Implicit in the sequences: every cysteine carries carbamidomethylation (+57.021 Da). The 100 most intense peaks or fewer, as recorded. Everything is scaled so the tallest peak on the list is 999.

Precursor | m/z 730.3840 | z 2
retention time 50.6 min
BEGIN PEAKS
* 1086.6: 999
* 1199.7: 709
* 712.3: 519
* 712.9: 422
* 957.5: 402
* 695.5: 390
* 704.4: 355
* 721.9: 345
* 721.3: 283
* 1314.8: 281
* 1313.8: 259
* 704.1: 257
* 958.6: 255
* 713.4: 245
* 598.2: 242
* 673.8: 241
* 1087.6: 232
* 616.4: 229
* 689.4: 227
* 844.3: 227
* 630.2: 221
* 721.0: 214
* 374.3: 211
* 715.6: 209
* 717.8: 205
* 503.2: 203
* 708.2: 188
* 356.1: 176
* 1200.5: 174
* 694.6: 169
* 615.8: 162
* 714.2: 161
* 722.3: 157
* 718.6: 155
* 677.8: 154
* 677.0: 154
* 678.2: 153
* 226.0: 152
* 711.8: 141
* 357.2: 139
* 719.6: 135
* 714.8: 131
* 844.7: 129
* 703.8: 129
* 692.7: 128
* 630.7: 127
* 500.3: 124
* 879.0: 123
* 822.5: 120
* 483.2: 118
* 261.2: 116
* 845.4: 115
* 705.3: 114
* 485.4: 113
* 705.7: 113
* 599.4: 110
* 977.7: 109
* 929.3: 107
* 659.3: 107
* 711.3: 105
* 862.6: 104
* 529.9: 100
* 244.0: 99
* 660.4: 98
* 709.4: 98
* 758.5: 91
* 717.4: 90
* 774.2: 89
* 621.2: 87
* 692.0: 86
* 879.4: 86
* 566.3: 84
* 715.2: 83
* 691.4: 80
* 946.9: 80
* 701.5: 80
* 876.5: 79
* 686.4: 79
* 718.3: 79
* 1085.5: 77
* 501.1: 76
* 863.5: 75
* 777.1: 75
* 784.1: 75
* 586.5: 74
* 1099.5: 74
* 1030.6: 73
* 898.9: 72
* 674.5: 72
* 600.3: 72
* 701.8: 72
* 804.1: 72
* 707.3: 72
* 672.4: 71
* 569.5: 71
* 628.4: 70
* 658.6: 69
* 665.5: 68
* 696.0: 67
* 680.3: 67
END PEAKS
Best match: YYRDFVLELNK - very strong
PTMs: none
Elemental formula: C69H102N16O19
Precursor mass error: +1.9 ppm
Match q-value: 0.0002
Species: Arabidopsis thaliana
Precursor neutral mass: 1458.753 Da
Residues whose order the peaks leave open: Y1-R3
Identified fragments: 1086.6 -> b8+, 1199.7 -> b9+, 957.5 -> b7+, 721.9 -> precursor-H2O++, 1313.8 -> b10+, 958.6 -> b7+ 13C, 598.2 -> b4+, 1087.6 -> b8+ 13C, 616.4 -> y5+, 844.3 -> b6+, 374.3 -> y3+, 715.6 -> y6+, 503.2 -> y4+, 1200.5 -> b9+ 13C, 483.2 -> b3+, 261.2 -> y2+, 485.4 -> y4-H2O+, 977.7 -> y8+, 862.6 -> y7+

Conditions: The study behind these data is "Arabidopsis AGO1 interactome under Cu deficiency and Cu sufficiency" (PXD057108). Species sampled: Arabidopsis thaliana. Sample conditions: strain: Col-0; material: seedlings; time: 12 days growth; extract: Strep-Tactin affinity purification of TST-AGO1 complexes. Digestion was done with trypsin. MS/MS on Orbitrap Fusion, fragmentation by CID. Low-resolution MS/MS; allow 0.5 m/z on fragment masses.